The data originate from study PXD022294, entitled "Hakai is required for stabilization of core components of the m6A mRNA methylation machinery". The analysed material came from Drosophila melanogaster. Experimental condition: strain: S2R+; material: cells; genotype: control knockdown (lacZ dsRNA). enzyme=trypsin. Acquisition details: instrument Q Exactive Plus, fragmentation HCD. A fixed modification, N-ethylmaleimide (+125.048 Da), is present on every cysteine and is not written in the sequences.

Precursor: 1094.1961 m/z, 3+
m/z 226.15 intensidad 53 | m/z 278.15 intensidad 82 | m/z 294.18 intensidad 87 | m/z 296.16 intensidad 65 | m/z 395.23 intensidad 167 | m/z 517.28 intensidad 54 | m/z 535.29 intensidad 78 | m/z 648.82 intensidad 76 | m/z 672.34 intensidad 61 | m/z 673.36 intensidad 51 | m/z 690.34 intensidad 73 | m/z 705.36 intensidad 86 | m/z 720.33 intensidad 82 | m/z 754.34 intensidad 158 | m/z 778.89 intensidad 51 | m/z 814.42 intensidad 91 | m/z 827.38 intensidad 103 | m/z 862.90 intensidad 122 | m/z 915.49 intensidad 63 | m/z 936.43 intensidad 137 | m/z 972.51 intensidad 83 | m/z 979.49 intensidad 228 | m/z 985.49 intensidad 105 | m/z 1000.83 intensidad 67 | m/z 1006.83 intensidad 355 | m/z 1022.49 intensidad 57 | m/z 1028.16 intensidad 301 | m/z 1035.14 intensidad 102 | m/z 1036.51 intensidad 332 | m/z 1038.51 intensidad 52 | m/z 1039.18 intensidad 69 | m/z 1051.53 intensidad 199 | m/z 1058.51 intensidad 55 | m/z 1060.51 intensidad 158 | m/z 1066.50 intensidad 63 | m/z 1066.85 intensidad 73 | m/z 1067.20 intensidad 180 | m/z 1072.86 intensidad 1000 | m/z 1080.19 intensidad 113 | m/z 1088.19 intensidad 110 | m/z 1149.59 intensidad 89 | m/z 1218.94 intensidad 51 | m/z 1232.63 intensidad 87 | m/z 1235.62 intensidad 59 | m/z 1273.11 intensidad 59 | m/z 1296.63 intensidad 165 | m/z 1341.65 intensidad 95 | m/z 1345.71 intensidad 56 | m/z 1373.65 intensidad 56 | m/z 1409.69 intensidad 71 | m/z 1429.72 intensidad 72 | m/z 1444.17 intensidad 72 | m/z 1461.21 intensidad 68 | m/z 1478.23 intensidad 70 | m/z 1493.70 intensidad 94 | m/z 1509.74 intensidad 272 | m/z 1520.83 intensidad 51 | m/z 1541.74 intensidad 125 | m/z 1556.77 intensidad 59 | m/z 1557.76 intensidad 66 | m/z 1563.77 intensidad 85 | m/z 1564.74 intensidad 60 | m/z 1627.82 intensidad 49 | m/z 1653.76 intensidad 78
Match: TPPPAAHFM(ox)SESGIVDAFIMLGPKPM(diox)DTFK
Chance of being right: 25%
Alternatives: TPPPAAHFM(ox)SESGIVDAFIM(diox)LGPKPMDTFK, 10%
These differ only in where the modification sits.
Neutral mass: 3279.566 Da
What each peak is for the first candidate: 1072.86 is precursor-CH4SO+++ | 1028.16 is y28+++ | 1509.74 is y28-CH4SO++ | 395.23 is y3+ | 1296.63 is y11+ | 1060.51 is y29+++ | 936.43 is b18++ | 1541.74 is y28++ | 862.90 is b17++ | 1088.19 is precursor-H2O+++ | 827.38 is b16++ | 1341.65 is y24-CH4SO++ | 814.42 is y14++ | 294.18 is y2+ | 705.36 is y12++ | 278.15 is b3-H2O+ | 720.33 is b14++ | 535.29 is b6+ | 1653.76 is b16+ | 648.82 is y11++ | 1557.76 is y13+ isotope | 296.16 is b3+ | 672.34 is b7+ | 1556.77 is y13+ | 1373.65 is y24++ | 517.28 is b6-H2O+ | 778.89 is y13++ | 1627.82 is y14+